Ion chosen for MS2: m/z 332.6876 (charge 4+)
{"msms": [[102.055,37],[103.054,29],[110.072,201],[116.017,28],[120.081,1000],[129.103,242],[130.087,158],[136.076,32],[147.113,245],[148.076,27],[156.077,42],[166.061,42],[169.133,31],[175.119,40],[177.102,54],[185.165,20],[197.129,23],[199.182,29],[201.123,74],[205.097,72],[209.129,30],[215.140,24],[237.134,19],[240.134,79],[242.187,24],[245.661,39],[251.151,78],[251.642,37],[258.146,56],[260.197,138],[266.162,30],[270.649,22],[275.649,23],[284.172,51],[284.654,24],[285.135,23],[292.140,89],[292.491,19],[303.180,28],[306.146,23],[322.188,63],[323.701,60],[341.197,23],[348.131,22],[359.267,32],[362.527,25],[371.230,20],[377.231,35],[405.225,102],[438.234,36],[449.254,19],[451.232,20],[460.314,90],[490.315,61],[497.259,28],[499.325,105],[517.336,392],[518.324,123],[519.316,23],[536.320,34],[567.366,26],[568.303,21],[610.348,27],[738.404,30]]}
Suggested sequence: IHAEPVIHFHK 0.99
Theoretical neutral mass: 1326.7197 Da
Backbone bonds with an ion: 8 of 10
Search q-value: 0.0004
Order not shown by the fragments: I1-H2, P5-V6
Assignments: y1 at 147.113 | y2 at 284.172 | y4 at 568.303 | y4++ at 284.654 | y5++ at 341.197 | b2 at 251.151 | b3 at 322.188 | b4 at 451.232 | b8++ at 449.254 | y1-H2O at 129.103 | y1-NH3 at 130.087 | y2-H2O at 266.162 | int(PV-CO) at 169.133 | int(PV) at 197.129 | int(HF) at 285.135 | imm E at 102.055 | imm H at 110.072 | imm F at 120.081

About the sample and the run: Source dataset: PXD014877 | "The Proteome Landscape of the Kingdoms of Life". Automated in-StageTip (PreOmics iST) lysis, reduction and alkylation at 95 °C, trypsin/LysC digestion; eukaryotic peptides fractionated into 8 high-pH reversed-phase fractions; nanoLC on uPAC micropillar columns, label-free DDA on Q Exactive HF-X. Sample conditions: organism: Gallus gallus; fraction: high-pH fraction 7. Protease for the digest: trypsin. Ion dissociation was performed by HCD.